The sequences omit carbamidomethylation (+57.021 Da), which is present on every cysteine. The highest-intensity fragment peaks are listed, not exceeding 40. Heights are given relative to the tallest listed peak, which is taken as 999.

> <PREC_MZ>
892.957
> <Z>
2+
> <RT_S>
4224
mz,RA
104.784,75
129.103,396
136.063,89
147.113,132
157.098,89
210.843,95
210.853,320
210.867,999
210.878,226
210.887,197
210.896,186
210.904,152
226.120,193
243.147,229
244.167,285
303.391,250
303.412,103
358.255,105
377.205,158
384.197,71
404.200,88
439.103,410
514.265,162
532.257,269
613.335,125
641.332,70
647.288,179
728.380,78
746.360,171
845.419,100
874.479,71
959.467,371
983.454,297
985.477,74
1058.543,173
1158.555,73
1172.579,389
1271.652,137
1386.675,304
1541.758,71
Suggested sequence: GVNKDVNVNVVDQCPK - confident, 99%
Modified residues: only the fixed ones
Molecular formula: C74H125N23O26S
Monoisotopic mass: 1783.8887 Da
Explained intensity: 46%
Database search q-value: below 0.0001
Precursor neutral mass: 1783.899 Da
Residues the ladder does not order: G1-V2, N3-K4
Explained peaks: a2 = 129.103; y1 = 147.113; b2 = 157.098; a3 = 243.147; y2 = 244.167; y3 = 404.200; b5 = 514.265; y4 = 532.257; b6 = 613.335; y5 = 647.288; y6 = 746.360; y7 = 845.419; y8 = 959.467; y9 = 1058.543; y10 = 1172.579; y11 = 1271.652; y12 = 1386.675; b14 = 1541.758

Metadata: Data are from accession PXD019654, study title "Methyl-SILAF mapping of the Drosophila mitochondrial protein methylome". In terms of species, the sample is from Drosophila melanogaster. For digestion, trypsin was used. Precursors were fragmented using HCD.